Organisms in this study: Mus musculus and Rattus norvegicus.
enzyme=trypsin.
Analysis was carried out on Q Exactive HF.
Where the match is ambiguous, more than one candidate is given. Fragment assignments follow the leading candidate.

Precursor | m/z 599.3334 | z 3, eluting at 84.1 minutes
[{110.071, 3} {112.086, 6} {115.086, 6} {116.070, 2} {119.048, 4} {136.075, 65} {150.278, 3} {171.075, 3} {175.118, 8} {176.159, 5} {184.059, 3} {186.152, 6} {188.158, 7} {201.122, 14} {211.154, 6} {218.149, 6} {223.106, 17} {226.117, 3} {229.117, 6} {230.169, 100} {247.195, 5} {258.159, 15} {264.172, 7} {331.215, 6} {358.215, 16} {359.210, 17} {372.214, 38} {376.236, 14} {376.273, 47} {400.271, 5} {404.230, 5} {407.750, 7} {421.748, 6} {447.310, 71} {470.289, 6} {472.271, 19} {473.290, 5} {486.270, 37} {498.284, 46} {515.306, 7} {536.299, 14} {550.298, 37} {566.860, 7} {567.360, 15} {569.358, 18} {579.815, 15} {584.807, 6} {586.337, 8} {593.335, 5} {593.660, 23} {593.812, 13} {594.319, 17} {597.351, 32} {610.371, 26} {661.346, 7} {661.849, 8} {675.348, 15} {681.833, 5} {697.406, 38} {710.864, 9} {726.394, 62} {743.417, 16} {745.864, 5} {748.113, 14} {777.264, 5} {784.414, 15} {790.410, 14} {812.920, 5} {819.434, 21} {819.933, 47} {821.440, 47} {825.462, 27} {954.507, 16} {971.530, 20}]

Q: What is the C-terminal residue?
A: Lysine (K).

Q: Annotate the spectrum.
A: {"230.17": "tag ion", "447.31": "y2", "136.08": "imm. Y", "726.39": "b4-NH3", "376.27": "y1", "498.28": "b2-NH3", "697.41": "y4", "372.21": "b4++", "486.27": "b6++", "550.30": "b7++", "597.35": "b3-NH3", "825.46": "y5", "610.37": "y3", "593.66": "precursor-NH3+++", "971.53": "b6", "594.32": "b8++ isotope", "359.21": "b1", "743.42": "b4", "954.51": "y6", "675.35": "b9++", "258.16": "b2++", "201.12": "internal VE-CO", "593.81": "b8++", "710.86": "b10++", "515.31": "b2", "229.12": "internal VE", "331.22": "a1", "112.09": "imm. R-NH3", "421.75": "b5++", "584.81": "b8-H2O++", "593.34": "precursor-H2O+++", "404.23": "y5-H2O++"}

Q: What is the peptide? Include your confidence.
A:
1. [TMT6plex]-ERVEVEQSYAK[TMT6plex] [almost certain, 99%]

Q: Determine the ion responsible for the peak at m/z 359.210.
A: The ion b1 accounts for m/z 359.210: the first residue (E), charge 1+.